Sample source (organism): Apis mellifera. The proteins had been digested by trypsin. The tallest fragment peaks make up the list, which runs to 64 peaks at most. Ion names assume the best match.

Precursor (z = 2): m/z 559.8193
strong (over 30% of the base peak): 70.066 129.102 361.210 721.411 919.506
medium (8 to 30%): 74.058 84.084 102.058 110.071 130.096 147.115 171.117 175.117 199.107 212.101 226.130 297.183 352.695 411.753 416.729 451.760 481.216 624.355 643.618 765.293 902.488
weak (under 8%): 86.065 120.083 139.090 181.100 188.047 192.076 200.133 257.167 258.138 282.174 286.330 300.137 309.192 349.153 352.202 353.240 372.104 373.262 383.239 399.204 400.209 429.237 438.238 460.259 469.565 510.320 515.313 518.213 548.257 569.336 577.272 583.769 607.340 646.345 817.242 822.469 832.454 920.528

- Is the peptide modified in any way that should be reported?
  The answer is no.

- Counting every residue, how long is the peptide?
  It contains 10 residues.

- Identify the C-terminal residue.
  Arginine, i.e. R.

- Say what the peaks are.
  175.117 y1, 373.262 y3, 510.320 y4, 624.355 y5, 721.411 y6, 361.210 y6++, 822.469 y7, 919.506 y8, 460.259 y8++, 200.133 b2, 297.183 b3, 257.167 y2-NH3, 607.340 y5-NH3, 352.695 y6-NH3++, 902.488 y8-NH3, 451.760 y8-NH3++, 515.313 y9-H2O++, 70.066 imm P, 74.058 imm T, 110.071 imm H

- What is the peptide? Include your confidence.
  AKPTPNHVVR
Probability correct: 0.90
Alternatives: -